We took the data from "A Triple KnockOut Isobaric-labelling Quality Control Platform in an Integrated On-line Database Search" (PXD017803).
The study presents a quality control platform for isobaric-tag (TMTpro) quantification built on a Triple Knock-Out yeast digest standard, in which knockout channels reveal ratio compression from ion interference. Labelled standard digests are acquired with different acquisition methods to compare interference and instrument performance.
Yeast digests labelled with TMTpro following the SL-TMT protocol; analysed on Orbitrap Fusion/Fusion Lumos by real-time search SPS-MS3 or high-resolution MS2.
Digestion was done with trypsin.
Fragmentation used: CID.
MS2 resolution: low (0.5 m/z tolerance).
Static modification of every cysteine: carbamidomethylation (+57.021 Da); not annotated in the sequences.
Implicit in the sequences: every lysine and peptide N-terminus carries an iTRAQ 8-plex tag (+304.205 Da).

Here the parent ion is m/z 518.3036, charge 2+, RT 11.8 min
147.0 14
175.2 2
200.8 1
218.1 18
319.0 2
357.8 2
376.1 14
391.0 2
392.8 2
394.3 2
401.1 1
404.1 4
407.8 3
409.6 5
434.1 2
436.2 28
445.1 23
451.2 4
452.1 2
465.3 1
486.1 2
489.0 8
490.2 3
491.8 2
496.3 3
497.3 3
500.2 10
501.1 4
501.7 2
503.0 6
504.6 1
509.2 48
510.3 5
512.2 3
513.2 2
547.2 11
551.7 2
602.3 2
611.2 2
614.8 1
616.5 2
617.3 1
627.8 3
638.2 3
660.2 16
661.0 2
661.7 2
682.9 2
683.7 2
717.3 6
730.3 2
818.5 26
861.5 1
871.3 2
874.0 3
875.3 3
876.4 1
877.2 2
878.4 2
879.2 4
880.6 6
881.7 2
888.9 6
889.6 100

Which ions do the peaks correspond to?
147.0: y1, 218.1: y2, 319.0: y3, 376.1: y4, 489.0: y5, 602.3: y6, 434.1: b1, 547.2: b2, 660.2: b3, 717.3: b4, 818.5: b5, 889.6: b6, 509.2: precursor-18^2+, 490.2: y5 iso1, 661.0: b3 iso1

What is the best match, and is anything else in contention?
EILGTAQ
Match confidence: high, 99%